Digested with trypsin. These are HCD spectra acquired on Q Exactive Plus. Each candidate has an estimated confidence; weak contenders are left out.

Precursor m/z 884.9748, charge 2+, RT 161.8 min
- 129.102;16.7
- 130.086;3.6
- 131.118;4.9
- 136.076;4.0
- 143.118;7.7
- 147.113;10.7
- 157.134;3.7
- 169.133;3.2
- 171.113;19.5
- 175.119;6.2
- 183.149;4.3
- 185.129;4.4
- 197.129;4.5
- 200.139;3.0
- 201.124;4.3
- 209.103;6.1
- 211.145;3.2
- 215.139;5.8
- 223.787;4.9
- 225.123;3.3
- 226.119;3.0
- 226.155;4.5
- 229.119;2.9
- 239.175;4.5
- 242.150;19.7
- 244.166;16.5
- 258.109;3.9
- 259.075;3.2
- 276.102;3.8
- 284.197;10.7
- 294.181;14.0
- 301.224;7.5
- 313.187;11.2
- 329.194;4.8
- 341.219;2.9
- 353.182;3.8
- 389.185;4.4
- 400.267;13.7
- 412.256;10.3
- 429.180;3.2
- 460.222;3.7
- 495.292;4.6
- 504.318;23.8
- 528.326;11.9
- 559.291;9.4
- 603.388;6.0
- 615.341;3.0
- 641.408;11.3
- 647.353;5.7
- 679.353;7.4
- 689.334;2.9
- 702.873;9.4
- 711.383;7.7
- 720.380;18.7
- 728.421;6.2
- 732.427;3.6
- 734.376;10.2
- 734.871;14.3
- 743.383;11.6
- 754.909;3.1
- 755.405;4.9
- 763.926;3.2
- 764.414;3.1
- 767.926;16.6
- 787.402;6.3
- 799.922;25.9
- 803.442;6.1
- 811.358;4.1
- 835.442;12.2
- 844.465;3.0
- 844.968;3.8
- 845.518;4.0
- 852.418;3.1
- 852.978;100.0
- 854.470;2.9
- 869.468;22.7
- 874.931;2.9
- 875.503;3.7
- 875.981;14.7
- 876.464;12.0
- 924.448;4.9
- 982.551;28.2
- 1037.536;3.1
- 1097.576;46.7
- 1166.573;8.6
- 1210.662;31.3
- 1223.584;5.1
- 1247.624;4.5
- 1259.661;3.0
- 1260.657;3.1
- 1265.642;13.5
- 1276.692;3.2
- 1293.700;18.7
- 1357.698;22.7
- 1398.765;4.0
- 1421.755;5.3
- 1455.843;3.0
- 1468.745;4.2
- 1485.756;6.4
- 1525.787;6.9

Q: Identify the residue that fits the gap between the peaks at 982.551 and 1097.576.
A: With a residue mass of 115.027, aspartate (D) matches the gap of 115.025.

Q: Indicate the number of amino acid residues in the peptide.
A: The peptide is 14 residues long.

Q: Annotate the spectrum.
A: 147.113 [y1 +K], 244.166 [y2 +P], 400.267 [y3 +R], 528.326 [y4 +Q], 641.408 [y5 +L], 869.468 [y6 +C[+125.0477]], 982.551 [y7 +L], 1097.576 [y8 +D], 1210.662 [y9 +I], 1357.698 [y10 +M[+15.9949]], 679.353 [y10²⁺], 1485.756 [y11 +Q], 743.383 [y11²⁺], 799.922 [y12²⁺ +L], 835.442 [y13²⁺ +A], 171.113 [b2 +VA], 284.197 [b3 +L], 412.256 [b4 +Q], 559.291 [b5 +M[+15.9949]], 787.402 [b7 +ID], 1525.787 [b12], 129.102 [y1-H2O], 130.086 [y1-NH3], 226.155 [y2-H2O], 1293.700 [y10-CH4SO], 647.353 [y10-CH4SO²⁺], 1421.755 [y11-CH4SO], 711.383 [y11-CH4SO²⁺], 734.376 [y11-H2O²⁺], 734.871 [y11-NH3²⁺], 767.926 [y12-CH4SO²⁺], 803.442 [y13-CH4SO²⁺], 495.292 [b5-CH4SO], 143.118 [a2], 852.978 [parent-CH4SO²⁺], 876.464 [parent-NH3²⁺], 157.134 [AL-CO internal], 185.129 [AL internal], 201.124 [ID-CO internal], 229.119 [ID internal], 242.150 [LQ internal], 276.102 [QM[+15.9949] internal], 313.187 [ALQ internal], 389.185 [LQM[+15.9949] internal], 460.222 [ALQM[+15.9949] internal]

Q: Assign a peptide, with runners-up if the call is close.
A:
  VALQM[+15.9949]IDLC[+125.0477]LQRPK	99%
Probable second peptide in the scan: EIQESSHIIEVPIFK, charge 2, m/z 884.98; its peaks: 294.181 [y2], 504.318 [y4], 603.388 [y5], 732.427 [y6], 811.358 [b7], 845.518 [y7], 924.448 [b8], 1166.573 [b10], 1265.642 [b11], 1398.765 [y12]